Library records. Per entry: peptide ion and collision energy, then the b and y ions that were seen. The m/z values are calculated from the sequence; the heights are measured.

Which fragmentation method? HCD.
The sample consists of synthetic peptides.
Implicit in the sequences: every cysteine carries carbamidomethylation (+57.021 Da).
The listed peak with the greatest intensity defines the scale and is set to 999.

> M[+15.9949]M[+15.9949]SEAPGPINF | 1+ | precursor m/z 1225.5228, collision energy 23
490.27 20 y4
582.19 70 b5
644.34 999 y6
679.24 10 b6
715.38 160 y7
736.26 40 b7
844.42 10 y8
931.45 20 y9
946.40 110 b9
1060.44 60 b10

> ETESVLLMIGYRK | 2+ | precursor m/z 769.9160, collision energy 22
147.11 150 y1
231.10 100 b2
303.21 150 y2
360.14 100 b3
447.17 50 b4
466.28 150 y3
523.30 799 y4
546.24 200 b5
590.35 250 y10^2
636.38 549 y5
654.87 400 y11^2
659.32 300 b6
696.86 150 b12^2
705.39 300 y12^2
767.42 999 y6
772.41 250 b7
880.51 749 y7
903.45 150 b8
993.59 899 y8
1016.53 50 b9
1092.66 150 y9
1179.69 150 y10
1308.73 50 y11
1392.72 100 b12

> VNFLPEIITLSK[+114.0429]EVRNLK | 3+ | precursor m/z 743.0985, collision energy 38
147.11 90 y1
214.12 999 b2
361.19 519 b3
374.24 50 y3
530.34 70 y4
544.31 50 y8^2
629.41 110 y5
651.38 100 y10^2
707.92 70 y11^2
758.45 80 y6
764.46 110 y12^2
828.99 70 y13^2
877.51 519 y14^2
934.05 60 y15^2
1000.59 110 y7
1087.62 430 y8
1200.71 210 y9
1301.75 470 y10
1414.84 260 y11
1527.92 90 y12

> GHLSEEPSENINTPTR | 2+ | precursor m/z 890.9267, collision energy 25
175.12 20 y1
195.09 460 b2
308.17 460 b3
373.22 160 y3
395.20 150 b4
474.27 50 y4
524.25 190 b5
564.79 30 y10^2
588.31 70 y5
653.29 729 b6
654.30 130 b12^2
701.39 30 y6
750.34 20 b7
793.89 100 y14^2
815.44 60 y7
837.37 20 b8
862.42 50 y15^2
944.48 20 y8
966.42 30 b9
1031.51 30 y9
1080.46 20 b10
1128.56 999 y10
1193.54 50 b11
1257.61 260 y11
1307.59 50 b12
1386.65 150 y12
1408.63 90 b13
1473.68 450 y13
1586.77 290 y14
1606.73 10 b15

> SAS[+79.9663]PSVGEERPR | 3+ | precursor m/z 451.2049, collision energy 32
159.08 190 b2
175.12 140 y1
214.64 40 y3^2
272.17 80 y2
279.16 240 y4^2
326.07 50 b3
343.68 20 y5^2
372.19 250 y6^2
421.73 300 y7^2
428.27 40 y3
465.24 519 y8^2
513.77 999 y9^2
557.32 50 y4
686.36 10 y5
743.38 60 y6
842.45 30 y7
929.48 40 y8

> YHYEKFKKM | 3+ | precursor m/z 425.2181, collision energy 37
150.06 183 y1
278.15 366 y2
301.13 999 b2
341.21 17 y5^2
406.25 150 y3
464.19 216 b3
487.26 50 y7^2
553.32 100 y4
555.79 83 y8^2
593.24 33 b4
681.41 83 y5
810.45 50 y6
973.52 33 y7

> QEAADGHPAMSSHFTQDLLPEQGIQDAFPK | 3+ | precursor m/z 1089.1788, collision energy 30
147.11 30 y1
244.17 340 y2
258.11 90 b2
329.15 40 b3
391.23 40 y3
462.27 110 y4
515.21 30 b5
577.30 40 y5
615.31 100 y11^2
660.28 30 b13^2
705.36 100 y6
709.29 170 b7
733.81 30 b14^2
784.33 40 b15^2
848.36 30 b16^2
875.46 130 y8
905.88 390 b17^2
962.42 350 b18^2
1003.52 80 y9
1018.96 200 b19^2
1182.48 40 b12
1229.62 999 y11
1230.60 480 y22^2
1279.12 30 y23^2
1342.70 140 y12
1455.78 50 y13
1570.81 30 y14

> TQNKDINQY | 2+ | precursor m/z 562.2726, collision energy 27
182.08 380 y1
230.11 999 b2
310.14 290 y2
344.16 100 b3
350.68 10 b6^2
407.71 410 b7^2
424.18 200 y3
471.74 569 b8^2
511.75 40 y8^2
587.28 250 b5
652.29 20 y5
700.36 589 b6
780.39 170 y6
814.41 729 b7
894.43 919 y7
942.46 230 b8
1022.49 20 y8

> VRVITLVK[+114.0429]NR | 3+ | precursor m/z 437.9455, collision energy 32
175.12 130 y1
256.18 80 b2
266.15 20 y3^2
285.19 70 b5^2
289.16 290 y2
315.69 80 y4^2
355.25 110 b3
468.33 220 b4
531.30 999 y3
569.38 539 b5
630.37 589 y4
682.46 450 b6
743.45 120 y5
781.53 50 b7
844.50 30 y6

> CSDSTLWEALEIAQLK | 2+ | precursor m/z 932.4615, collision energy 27
147.11 80 y1
248.07 70 b2
260.20 170 y2
363.10 200 b3
388.26 60 y3
450.13 60 b4
459.29 210 y4
572.38 80 y5
664.26 60 b6
701.42 70 y6
814.50 90 y7
850.34 60 b7
885.54 350 y8
1014.58 470 y9
1200.66 999 y10
1313.75 330 y11
1414.79 60 y12
1501.83 60 y13

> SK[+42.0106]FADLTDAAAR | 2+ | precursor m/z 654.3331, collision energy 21
175.12 20 y1
246.16 60 y2
258.14 829 b2
317.19 40 y3
388.23 50 y4
405.21 340 b3
476.25 120 b4
503.26 100 y5
525.76 30 y10^2
591.28 100 b5
604.30 280 y6
610.82 60 y11^2
704.36 90 b6
717.39 150 y7
805.41 30 b7
832.42 280 y8
903.45 470 y9
920.44 10 b8
991.47 20 b9
1050.52 999 y10
1062.51 30 b10
1133.55 20 b11

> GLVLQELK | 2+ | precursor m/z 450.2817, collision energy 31
147.11 320 y1
171.11 400 b2
260.20 220 y2
270.18 200 b3
365.23 20 y6^2
389.24 130 y3
517.30 400 y4
630.38 999 y5
729.45 819 y6